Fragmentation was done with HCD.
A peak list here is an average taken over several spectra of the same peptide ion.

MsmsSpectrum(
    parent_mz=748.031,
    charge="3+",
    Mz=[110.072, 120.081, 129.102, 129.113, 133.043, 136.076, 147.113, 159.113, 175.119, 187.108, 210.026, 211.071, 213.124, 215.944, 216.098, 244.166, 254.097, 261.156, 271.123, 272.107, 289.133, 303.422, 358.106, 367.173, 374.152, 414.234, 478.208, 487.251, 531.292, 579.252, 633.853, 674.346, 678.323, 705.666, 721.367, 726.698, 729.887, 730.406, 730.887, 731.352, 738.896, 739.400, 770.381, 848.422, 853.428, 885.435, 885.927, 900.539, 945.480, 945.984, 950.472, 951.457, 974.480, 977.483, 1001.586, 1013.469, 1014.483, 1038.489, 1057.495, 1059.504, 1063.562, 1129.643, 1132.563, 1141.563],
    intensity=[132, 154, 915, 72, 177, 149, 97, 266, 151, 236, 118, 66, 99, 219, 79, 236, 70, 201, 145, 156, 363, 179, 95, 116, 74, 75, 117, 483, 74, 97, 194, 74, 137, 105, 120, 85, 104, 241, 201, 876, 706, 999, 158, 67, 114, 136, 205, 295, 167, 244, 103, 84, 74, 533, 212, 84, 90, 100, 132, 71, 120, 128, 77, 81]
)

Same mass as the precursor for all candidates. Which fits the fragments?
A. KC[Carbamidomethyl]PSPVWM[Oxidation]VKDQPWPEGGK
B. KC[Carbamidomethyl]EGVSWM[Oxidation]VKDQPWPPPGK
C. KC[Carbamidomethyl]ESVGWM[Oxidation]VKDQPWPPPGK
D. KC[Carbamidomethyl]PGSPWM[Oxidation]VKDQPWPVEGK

A. Matches among the b and y ions: 10 for A, 4 for B, 4 for C and 5 for D.

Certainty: 0.99
Fragment ions: y1 = 147.113 | y3 = 261.156 | y5 = 487.251 | y7 = 770.381 | y9 = 1013.469 | y10 = 1141.563 | y15^2+ = 885.435 | y17^2+ = 977.483 | y18^2+ = 1057.495 | b2 = 289.133 | y1-H2O = 129.102 | y2-NH3 = 187.108 | y15-CH4SO^2+ = 853.428 | y17-CH4SO^2+ = 945.480 | b2-H2O = 271.123 | b2-NH3 = 272.107 | prec-CH4SO^3+ = 726.698 | immonium C(cam) = 133.043 | y15^2+ M+1 = 885.927 | y17-CH4SO^2+ M+1 = 945.984 | y9 M+1 = 1014.483